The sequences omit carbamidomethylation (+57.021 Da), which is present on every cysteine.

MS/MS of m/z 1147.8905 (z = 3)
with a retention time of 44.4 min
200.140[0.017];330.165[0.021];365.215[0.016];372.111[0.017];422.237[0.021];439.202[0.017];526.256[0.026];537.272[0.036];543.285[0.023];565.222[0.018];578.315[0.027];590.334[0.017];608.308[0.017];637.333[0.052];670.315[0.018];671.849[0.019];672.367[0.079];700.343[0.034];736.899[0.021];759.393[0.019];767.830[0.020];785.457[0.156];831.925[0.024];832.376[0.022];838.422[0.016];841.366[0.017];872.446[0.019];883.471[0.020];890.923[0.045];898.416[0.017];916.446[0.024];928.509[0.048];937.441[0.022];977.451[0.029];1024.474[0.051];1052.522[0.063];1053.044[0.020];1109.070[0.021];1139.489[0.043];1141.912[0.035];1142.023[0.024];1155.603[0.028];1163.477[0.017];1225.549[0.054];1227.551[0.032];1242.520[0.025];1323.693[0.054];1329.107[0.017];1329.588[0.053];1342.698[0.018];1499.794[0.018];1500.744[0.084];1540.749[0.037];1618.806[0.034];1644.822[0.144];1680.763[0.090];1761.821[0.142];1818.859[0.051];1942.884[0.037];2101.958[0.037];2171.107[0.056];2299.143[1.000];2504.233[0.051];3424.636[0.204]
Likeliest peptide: LPVYAQLPSDASVGTYVGGGNGLSNSDANSQGFAK
P(correct): 0.90
Calculated mass: 3440.6484 Da
Precursor error: +0.4 ppm
Bonds covered: 11 of 34
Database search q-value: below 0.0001
Source protein: Starch-binding associating with outer membrane (SAMN05444388_11435, A0A1M5UL23)
Residues: 279-313
Taxon: Flavobacterium johnsoniae
Neutral mass: 3440.650 Da
Peak annotations:
  365.215 y3
  422.237 y4
  637.333 y6
  937.441 y9
  1024.474 y10
  1225.549 y12
  1680.763 y18
  1942.884 y20
  1329.107 y28^2+
  672.367 b6
  785.457 b7
  1155.603 b11
  1499.794 b15
  200.140 y2-H2O
  832.376 y18-NH3^2+
  1761.821 y19-H2O
  1323.693 b13-H2O
  1644.822 b16-H2O

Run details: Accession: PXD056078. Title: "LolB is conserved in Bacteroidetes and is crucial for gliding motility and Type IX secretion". This one is from Flavobacterium johnsoniae. Proteins were proteolysed with trypsin. The peptides were measured on timsTOF Pro.